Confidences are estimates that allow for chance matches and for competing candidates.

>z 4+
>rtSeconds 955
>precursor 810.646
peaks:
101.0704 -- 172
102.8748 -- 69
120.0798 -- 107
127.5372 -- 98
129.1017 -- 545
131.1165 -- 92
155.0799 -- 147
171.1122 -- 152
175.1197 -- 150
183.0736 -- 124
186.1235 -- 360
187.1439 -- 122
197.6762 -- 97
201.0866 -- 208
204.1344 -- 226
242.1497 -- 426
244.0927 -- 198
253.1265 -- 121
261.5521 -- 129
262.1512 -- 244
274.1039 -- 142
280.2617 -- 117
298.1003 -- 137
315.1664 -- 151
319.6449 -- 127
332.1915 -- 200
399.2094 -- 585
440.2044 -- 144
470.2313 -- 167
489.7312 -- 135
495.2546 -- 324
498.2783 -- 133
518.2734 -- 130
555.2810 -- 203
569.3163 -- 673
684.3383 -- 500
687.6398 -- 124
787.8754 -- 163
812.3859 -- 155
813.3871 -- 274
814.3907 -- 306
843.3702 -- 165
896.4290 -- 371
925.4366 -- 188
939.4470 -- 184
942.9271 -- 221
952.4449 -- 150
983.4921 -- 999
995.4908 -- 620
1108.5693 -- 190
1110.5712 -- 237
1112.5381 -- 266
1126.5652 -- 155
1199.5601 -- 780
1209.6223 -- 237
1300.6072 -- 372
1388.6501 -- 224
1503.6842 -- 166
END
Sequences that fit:
1) QDAKDPTSLLGVLQAEADSTSEGLEDAVHSR	90%
Modifications: none | Molecular formula: C134H219N39O54 | Share of listed intensity explained: 56% | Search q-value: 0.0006 | Precursor neutral mass: 3238.555 Da | Residues whose order the peaks leave open: Q1-D2, A3-S8, L9-G11, V12-S19, G23-L24
Ion assignments: 101.0704 is a1; 171.1122 is int LG; 175.1197 is y1; 201.0866 is int AE; 242.1497 is int LQ; 244.0927 is b2; 262.1512 is y2; 274.1039 is int ADS; 298.1003 is b3-NH3; 315.1664 is int DAK; 319.6449 is b6-NH3²⁺; 399.2094 is y3; 470.2313 is b9-NH3²⁺; 498.2783 is y4; 555.2810 is b11-NH3²⁺; 569.3163 is y5; 684.3383 is y6; 813.3871 is y7; 843.3702 is b8; 939.4470 is b9-NH3; 942.9271 is y18-NH3²⁺; 983.4921 is y9; 1108.5693 is b11-H2O; 1112.5381 is y10; 1126.5652 is b11; 1199.5601 is y11; 1300.6072 is y12

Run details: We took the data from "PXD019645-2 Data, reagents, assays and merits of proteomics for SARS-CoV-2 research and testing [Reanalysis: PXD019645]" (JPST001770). The proteins were cleaved with trypsin. Spectra from Orbitrap Fusion Lumos.